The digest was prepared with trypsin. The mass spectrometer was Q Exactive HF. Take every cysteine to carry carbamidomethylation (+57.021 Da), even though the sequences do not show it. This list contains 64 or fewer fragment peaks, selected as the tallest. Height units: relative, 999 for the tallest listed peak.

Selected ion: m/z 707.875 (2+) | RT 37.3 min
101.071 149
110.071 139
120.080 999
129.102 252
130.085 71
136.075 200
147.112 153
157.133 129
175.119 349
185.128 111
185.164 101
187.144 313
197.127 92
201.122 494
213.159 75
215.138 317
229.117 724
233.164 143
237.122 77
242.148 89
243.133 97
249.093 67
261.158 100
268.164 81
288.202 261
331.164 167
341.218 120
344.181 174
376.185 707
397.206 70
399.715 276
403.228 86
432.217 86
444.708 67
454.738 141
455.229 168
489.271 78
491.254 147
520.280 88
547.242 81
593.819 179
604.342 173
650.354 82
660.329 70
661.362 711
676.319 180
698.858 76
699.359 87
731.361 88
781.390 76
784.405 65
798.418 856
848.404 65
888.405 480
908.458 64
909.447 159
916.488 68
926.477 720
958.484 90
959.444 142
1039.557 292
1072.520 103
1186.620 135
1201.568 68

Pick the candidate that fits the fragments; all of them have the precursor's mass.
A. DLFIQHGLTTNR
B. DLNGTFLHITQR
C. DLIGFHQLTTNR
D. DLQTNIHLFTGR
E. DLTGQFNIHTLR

The answer is A. Matched b and y ions by option: 15 for A, 5 for B, 7 for C, 5 for D and 6 for E.

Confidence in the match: 99%
Peak labels:
| m/z | ion |
|---|---|
| 175.119 | y1 +R |
| 491.254 | y4 +TTN |
| 604.342 | y5 +L |
| 661.362 | y6 +G |
| 798.418 | y7 +H |
| 399.715 | y7^2 |
| 926.477 | y8 +Q |
| 1039.557 | y9 +I |
| 520.280 | y9^2 |
| 1186.620 | y10 +F |
| 593.819 | y10^2 |
| 650.354 | y11^2 +L |
| 229.117 | b2 +DL |
| 376.185 | b3 +F |
| 489.271 | b4 +I |
| 781.390 | y7-17 |
| 908.458 | y8-18 |
| 909.447 | y8-17 |
| 454.738 | y8-18^2 |
| 455.229 | y8-17^2 |
| 397.206 | b7-18^2 |
| 201.122 | a2 |
| 698.858 | prec-18^2 |
| 699.359 | prec-17^2 |
| 187.144 | int. LT-28 |
| 197.127 | int. LT-18 |
| 215.138 | int. LT |
| 233.164 | int. LF-28 |
| 242.148 | int. IQ |
| 261.158 | int. LF |
| 101.071 | imm(Q) |
| 110.071 | imm(H) |
| 120.080 | imm(F) |